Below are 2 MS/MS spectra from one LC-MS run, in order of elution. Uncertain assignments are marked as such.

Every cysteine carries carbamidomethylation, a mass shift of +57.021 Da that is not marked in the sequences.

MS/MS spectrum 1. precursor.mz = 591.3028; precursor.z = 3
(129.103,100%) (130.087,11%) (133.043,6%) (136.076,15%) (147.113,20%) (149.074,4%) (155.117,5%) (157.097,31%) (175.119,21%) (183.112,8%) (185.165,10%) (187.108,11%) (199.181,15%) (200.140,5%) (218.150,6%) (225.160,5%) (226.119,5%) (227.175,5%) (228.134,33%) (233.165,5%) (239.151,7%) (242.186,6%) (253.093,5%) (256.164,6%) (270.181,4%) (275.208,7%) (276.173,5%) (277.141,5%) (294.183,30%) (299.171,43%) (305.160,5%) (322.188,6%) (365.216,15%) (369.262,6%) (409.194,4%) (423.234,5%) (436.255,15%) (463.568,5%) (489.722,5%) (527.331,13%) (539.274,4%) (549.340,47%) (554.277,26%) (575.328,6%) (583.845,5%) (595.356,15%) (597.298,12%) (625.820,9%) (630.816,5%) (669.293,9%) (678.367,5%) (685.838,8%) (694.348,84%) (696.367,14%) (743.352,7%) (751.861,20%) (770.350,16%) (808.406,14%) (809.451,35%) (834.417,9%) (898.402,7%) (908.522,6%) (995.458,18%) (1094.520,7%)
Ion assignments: 175.119 is y1 +R, 322.188 is y2 +F, 423.234 is y3 +T, 554.277 is y4 +M, 669.293 is y5 +D, 770.350 is y6 +T, 898.402 is y7 +Q, 995.458 is y8 +P, 1094.520 is y9 +V, 625.820 is y10 2+ +R, 694.348 is y11 2+ +H, 751.861 is y12 2+ +D, 808.406 is y13 2+ +L, 539.274 is y13 3+, 157.097 is b1 +[Carbamyl]-L, 270.181 is b2 +L, 678.367 is b5 +DHR, 305.160 is y2-NH3, 489.722 is y8-NH3 2+, 685.838 is y11-NH3 2+, 743.352 is y12-NH3 2+, 129.103 is a1, 242.186 is a2, 226.119 is internal-PQ, 253.093 is internal-DH, 409.194 is internal-DHR
Ranked matches:
  [Carbamyl]-LLDHRVPQTDMTFR	0.99
Calculated mass: 1770.8835 Da | Matched intensity: 48% | Neutral mass: 1770.887 Da

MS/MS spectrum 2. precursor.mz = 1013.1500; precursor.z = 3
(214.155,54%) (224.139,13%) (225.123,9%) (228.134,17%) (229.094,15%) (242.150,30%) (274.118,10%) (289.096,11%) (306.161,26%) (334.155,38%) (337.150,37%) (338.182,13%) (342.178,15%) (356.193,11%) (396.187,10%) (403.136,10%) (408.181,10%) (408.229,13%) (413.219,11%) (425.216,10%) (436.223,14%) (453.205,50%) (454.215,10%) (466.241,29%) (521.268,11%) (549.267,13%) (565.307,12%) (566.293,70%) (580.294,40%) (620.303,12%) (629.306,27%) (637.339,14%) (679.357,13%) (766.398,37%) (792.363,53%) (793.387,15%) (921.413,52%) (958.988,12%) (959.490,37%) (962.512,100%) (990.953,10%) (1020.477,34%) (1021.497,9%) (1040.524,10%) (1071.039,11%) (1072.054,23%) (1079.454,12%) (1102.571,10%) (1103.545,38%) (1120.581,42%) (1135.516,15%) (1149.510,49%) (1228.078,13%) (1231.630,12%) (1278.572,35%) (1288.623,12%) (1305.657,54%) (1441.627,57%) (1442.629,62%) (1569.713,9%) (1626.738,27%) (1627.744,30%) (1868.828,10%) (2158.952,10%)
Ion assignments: 466.241 is y3 +YQR, 629.306 is y4 +Y, 792.363 is y5 +Y, 921.413 is y6 +E, 1020.477 is y7 +V, 1149.510 is y8 +E, 1278.572 is y9 +E, 1441.627 is y10 +Y, 1569.713 is y11 +K, 1626.738 is y12 +G, 1868.828 is y14 +NQ, 1079.454 is y16 2+ +CQ[Deamidated], 1228.078 is y19 2+ +ALL, 242.150 is b2 +QL, 356.193 is b3 +N, 990.953 is y15-NH3 2+, 224.139 is b2-H2O, 225.123 is b2-NH3, 338.182 is b3-H2O, 453.205 is b4-NH3, 565.307 is b5-H2O, 566.293 is b5-NH3, 637.339 is b6-NH3, 214.155 is a2, 228.134 is internal-LN, 229.094 is internal-NN, 342.178 is internal-LNN, 1442.629 is y10 isotope, 1627.744 is y12 isotope
Ranked matches:
  QLNNLALLCQ[Deamidated]NQGKYEEVEYYYQR	0.35
  QLNNLALLCQN[Deamidated]QGKYEEVEYYYQR	0.35
  QLNNLALLCQNQ[Deamidated]GKYEEVEYYYQR	0.25
Neutral mass: 3036.428 Da

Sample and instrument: Derived from Homo sapiens. The sample: material: lung tissue; clinical group: lung squamous cell carcinoma tumor; method: label-free LC-MS/MS, Q Exactive, basic reversed-phase fractionation; fraction: bRPLC fraction 01. Proteolytic enzyme: trypsin. Fragmentation by HCD.